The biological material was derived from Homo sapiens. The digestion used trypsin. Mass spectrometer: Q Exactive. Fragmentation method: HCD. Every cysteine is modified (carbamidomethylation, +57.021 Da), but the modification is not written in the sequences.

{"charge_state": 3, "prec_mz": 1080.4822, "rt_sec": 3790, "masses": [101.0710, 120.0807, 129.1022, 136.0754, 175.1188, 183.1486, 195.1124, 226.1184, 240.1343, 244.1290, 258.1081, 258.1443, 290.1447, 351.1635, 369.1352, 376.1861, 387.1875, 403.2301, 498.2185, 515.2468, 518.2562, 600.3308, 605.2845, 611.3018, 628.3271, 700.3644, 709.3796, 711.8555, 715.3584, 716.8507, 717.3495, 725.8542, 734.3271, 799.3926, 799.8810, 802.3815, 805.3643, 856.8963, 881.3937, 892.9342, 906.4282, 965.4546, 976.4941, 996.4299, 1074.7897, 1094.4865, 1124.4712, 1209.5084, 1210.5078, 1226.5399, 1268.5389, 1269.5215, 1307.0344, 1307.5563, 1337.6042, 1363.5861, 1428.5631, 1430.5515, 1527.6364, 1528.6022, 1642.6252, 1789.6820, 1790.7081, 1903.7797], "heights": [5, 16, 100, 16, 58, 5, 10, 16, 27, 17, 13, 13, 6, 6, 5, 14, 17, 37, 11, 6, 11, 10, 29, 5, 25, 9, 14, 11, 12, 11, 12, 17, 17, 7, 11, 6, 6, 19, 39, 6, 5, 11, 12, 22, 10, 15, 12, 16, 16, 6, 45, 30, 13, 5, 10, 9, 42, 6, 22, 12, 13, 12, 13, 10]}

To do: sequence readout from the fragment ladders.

Charge 3+ and m/z 1080.4822 put the neutral mass of the precursor at 3238.425 Da.

Reading from the C-terminal end, the y series starts at water plus a proton (19.018):
y1 175.1188: +156.1010 = R
y2 290.1447: +115.0259 = D
y3 403.2301: +113.0854 = L/I
y4 518.2562: +115.0261 = D
y5 605.2845: +87.0283 = S
y6 734.3271: +129.0426 = E
y7 881.3937: +147.0666 = F
y8 996.4299: +115.0362 = D
y9 1124.4712: +128.0413 = Q
y11 1268.5389: +144.0677 = a gap consistent with G + S
y12 1428.5631: +160.0242 = C(+57.02)
y13 1527.6364: +99.0733 = V
Taking the last y ion from MH+ leaves 1711.80 = a gap that this step does not resolve

b ladder as read from the N-terminus, with a proton (1.007) as the base:
b2 258.1443: +257.1370 = a gap consistent with E + K, or R + T
b3 387.1875: +129.0432 = E
b4 515.2468: +128.0593 = Q
b5 628.3271: +113.0803 = L/I
b6 715.3584: +87.0313 = S
b7 802.3815: +87.0231 = S
b8 965.4546: +163.0731 = Y
b9 1094.4865: +129.0319 = E
b10 1209.5084: +115.0219 = D
b11 1337.6042: +128.0958 = K

Joining the ladders at b 1337.6042 and y 1527.6364: 375.20 = a gap that this step does not resolve

From these steps alone: {257.1370}EQLSSYEDK{375.20}VC{144.0677}QDFESDLDR. I and L are not distinguished.

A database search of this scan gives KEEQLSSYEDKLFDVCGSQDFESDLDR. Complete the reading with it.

Gap 257.1370 -> KE (257.138)
Gap 375.20 -> LFD (375.179)
Gap 144.0677 -> GS (144.053)
Total: 3238.425 Da calculated, 3238.425 Da from the precursor.

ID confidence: high
Fragment matches: immonium Q (101.0710) | immonium F (120.0807) | immonium Y (136.0754) | y1 (175.1188) | b2-H2O (240.1343) | internal DK (244.1290) | internal EQ (258.1081) | b2 (258.1443) | y2 (290.1447) | internal LFD (376.1861) | b3 (387.1875) | y3 (403.2301) | b4-NH3 (498.2185) | b4 (515.2468) | y4 (518.2562) | a5 (600.3308) | y5 (605.2845) | b5-NH3 (611.3018) | b5 (628.3271) | b6 (715.3584) | b12-H2O++ (716.8507) | b12-NH3++ (717.3495) | b12++ (725.8542) | y6 (734.3271) | b13++ (799.3926) | b7 (802.3815) | b14++ (856.8963) | y7 (881.3937) | b15++ (906.4282) | b8 (965.4546) | y8 (996.4299) | p-NH3+++ (1074.7897) | b9 (1094.4865) | y9 (1124.4712) | b10 (1209.5084) | y20-H2O++ (1210.5078) | y11 (1268.5389) | b11 (1337.6042) | y12 (1428.5631) | y13 (1527.6364)